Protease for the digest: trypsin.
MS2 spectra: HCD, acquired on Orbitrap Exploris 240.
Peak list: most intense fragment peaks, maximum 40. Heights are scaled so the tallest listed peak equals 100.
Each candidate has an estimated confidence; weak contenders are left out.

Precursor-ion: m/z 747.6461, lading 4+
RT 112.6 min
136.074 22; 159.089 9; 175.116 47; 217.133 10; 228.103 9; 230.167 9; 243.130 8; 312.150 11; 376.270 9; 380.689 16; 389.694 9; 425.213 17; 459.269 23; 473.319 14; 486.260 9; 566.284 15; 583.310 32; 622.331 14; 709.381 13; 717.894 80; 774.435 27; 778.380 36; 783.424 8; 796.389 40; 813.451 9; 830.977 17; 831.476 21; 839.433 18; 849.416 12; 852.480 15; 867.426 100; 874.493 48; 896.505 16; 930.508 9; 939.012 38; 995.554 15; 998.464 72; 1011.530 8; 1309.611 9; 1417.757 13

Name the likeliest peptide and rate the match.
(tmt)-TQYSSAMLESLLPGIRDLSLPPVDR, probability 99%

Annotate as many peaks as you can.
136.074 [immonium Y], 175.116 [y1], 230.167 [tag ion], 243.130 [internal LE], 312.150 [internal PVD], 459.269 [b2], 486.260 [y4], 566.284 [y5-NH3], 583.310 [y5], 622.331 [b3], 709.381 [y13-NH3^2+], 717.894 [y13^2+], 774.435 [y14^2+], 778.380 [b5-H2O], 783.424 [y7], 796.389 [b5], 830.977 [y15^2+], 831.476 [y15^2+ 13C], 839.433 [a6], 849.416 [b6-H2O], 867.426 [b6], 874.493 [y16^2+], 896.505 [y8], 930.508 [y17-NH3^2+], 939.012 [y17^2+], 995.554 [y18^2+], 998.464 [b7], 1011.530 [y9], 1309.611 [b10-H2O], 1417.757 [y13-NH3]

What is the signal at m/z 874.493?
The ion y16^2+ gives the peak at m/z 874.493; it corresponds to the last 16 residues (SLLPGIRDLSLPPVDR), charge 2+.